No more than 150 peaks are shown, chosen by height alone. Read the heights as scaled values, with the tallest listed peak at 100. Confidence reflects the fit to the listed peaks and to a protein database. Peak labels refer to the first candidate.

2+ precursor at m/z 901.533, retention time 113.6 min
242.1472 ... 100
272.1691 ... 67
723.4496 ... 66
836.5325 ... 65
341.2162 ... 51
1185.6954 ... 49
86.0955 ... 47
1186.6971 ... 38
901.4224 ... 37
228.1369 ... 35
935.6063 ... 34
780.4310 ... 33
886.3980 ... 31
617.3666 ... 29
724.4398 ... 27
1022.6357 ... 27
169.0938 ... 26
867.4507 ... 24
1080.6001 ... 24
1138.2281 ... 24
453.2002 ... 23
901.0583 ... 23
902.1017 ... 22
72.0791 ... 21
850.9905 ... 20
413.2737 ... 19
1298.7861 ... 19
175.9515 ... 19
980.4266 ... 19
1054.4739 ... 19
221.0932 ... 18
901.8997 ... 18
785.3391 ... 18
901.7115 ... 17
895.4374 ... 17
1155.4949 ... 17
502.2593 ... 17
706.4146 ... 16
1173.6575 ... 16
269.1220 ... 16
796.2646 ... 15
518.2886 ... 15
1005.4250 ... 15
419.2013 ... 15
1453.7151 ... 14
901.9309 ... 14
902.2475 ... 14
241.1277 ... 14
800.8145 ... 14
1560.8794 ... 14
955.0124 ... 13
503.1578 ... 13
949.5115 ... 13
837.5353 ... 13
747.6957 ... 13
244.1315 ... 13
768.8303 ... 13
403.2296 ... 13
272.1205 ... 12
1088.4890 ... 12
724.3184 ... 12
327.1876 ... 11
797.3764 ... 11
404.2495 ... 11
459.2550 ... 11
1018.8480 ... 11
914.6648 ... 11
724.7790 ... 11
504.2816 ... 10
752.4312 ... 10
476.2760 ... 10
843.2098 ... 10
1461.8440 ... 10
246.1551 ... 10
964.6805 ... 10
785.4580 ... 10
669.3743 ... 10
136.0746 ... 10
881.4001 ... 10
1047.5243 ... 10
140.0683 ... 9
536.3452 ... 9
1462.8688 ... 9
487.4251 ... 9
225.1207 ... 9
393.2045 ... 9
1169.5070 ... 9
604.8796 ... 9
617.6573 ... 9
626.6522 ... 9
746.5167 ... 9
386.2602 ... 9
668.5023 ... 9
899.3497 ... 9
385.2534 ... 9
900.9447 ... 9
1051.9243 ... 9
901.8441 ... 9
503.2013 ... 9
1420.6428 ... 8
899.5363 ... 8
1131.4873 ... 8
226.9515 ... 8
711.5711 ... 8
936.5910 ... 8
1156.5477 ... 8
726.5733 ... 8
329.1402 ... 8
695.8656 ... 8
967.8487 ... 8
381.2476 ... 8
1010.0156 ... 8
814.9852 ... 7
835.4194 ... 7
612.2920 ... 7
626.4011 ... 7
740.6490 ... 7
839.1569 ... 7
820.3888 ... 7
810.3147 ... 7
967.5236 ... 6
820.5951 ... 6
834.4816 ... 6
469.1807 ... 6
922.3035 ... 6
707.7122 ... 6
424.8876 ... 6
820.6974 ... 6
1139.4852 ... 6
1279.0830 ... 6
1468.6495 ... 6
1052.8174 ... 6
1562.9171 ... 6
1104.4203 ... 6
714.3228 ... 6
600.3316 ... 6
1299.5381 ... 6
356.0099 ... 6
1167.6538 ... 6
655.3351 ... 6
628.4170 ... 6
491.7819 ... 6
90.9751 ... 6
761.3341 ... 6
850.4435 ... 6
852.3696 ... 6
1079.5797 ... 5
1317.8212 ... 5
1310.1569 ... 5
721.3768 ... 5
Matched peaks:
| m/z | ion |
|---|---|
| 272.1691 | y2 +PR |
| 385.2534 | y3 +I |
| 626.4011 | y5 +QI |
| 723.4496 | y6 +P |
| 836.5325 | y7 +L |
| 935.6063 | y8 +V |
| 1022.6357 | y9 +S |
| 1185.6954 | y10 +Y |
| 1298.7861 | y11 +L |
| 1461.8440 | y12 +Y |
| 242.1472 | b2 +LQ |
| 341.2162 | b3 +V |
| 504.2816 | b4 +Y |
| 617.3666 | b5 +L |
| 780.4310 | b6 +Y |
| 867.4507 | b7 +S |
| 706.4146 | y6-NH3 |
| 225.1207 | b2-NH3 |
| 600.3316 | b5-NH3 |
| 850.4435 | b7-NH3 |
| 949.5115 | b8-NH3 |
| 752.4312 | a6 |
| 72.0791 | imm V |
| 86.0955 | imm L/I |
| 136.0746 | imm Y |
| 837.5353 | y7 isotope |
| 1186.6971 | y10 isotope |
Putative IDs:
1. LQVYLYSVLPQIIPR (prob. 99%)
Mods: none | Calculated mass: 1801.0502 Da | Matched intensity: 36% | Bonds covered: 11 of 14 | Measured neutral mass: 1801.051 Da | Residues the ladder does not order: L1-Q2, Q11-I12, P14-R15

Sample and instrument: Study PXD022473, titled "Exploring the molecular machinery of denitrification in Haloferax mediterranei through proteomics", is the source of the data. Organism(s): Haloferax mediterranei ATCC 33500. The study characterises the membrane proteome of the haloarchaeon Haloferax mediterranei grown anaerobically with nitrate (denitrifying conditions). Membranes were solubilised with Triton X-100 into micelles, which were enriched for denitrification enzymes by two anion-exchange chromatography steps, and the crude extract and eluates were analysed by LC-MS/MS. Sample details: strain: R-4 (ATCC 33500); material: membrane fraction (detergent micelles); genotype: wild type; treatment: anaerobic with 50 mM nitrate (denitrifying); time: 6 days anaerobic incubation; medium: 20% salt water with 0.5% yeast extract; extract: Triton X-100 solubilised membrane proteins; method: reversed-phase peptide LC, positive ESI QTOF, Auto MS/MS. Proteins were subjected to digestion with trypsin. Fragment ions were generated by CID.